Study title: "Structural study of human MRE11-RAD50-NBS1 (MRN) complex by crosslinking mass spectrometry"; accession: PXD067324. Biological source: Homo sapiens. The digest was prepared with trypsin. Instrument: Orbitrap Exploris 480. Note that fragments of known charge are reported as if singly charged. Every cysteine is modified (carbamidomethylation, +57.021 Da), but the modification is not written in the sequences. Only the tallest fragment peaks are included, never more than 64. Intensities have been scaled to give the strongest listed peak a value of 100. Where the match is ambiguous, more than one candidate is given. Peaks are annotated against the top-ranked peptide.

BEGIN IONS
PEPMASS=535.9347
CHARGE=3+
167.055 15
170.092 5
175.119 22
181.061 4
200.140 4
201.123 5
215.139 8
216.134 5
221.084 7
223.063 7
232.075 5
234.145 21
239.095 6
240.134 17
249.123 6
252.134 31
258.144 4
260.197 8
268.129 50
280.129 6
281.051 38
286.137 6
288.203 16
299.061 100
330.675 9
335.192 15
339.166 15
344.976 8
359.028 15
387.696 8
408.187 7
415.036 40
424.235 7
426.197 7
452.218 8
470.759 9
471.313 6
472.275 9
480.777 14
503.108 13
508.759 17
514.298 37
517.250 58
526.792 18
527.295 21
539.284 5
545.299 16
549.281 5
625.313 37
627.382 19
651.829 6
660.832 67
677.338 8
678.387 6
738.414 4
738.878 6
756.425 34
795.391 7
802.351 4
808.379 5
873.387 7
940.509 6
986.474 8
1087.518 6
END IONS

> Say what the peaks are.
y11²⁺ at 660.83; b2-H2O at 268.13; y10²⁺ at 625.31; y2 at 234.15; y9²⁺ at 545.30; y3 at 335.19; b3-H2O at 339.17; y8²⁺ at 480.78; y7²⁺ at 424.24; y12²⁺ at 738.88; y11-H2O²⁺ at 651.83; b2 at 286.14; y2-H2O at 216.13; a2 at 258.14

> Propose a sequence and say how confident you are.
EK(+27.99)ACEIRDQITSK
How sure: fairly confident
Also possible: none close

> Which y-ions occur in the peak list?
y2, y3, y7, y8, y9, y10, y11 and y12.

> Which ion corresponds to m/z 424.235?
The m/z 424.235 peak is y7²⁺, meaning the last 7 residues (RDQITSK), charge 2+.

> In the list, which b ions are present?
b2.